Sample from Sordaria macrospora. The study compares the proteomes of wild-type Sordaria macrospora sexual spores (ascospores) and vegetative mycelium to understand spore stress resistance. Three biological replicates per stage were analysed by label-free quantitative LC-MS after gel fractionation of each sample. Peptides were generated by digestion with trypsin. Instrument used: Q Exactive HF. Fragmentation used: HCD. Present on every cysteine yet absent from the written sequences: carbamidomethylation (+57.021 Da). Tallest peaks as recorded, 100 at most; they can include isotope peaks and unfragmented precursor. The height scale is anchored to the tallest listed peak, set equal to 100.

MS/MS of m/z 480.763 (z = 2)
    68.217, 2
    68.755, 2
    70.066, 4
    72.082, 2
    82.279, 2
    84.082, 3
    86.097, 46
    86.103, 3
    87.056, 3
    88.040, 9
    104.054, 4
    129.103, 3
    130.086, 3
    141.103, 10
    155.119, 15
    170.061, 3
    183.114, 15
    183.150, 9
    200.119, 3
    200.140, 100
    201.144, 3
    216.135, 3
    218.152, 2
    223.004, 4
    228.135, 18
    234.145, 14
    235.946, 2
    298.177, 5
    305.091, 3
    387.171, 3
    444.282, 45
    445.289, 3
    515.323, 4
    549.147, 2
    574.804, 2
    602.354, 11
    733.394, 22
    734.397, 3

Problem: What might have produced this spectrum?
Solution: NIMSAPLSK, 99%

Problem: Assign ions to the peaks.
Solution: 200.140 (a2); 86.097 (immonium L/I); 444.282 (y4); 733.394 (y7); 228.135 (b2); 234.145 (y2); 602.354 (y6); 298.177 (int PLS); 515.323 (y5); 70.066 (immonium P); 104.054 (immonium M); 84.082 (immonium K-NH3); 734.397 (y7+i); 216.135 (y2-H2O); 129.103 (y1-H2O); 130.086 (y1-NH3); 445.289 (y4+i); 201.144 (a2+i); 387.171 (int MSAP); 87.056 (a1)

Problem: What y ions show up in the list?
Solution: y2, y4, y5, y6 and y7.

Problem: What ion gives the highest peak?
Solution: The peak at m/z 200.140 comes from a2, that is, the first 2 residues (NI), charge 1+, minus CO.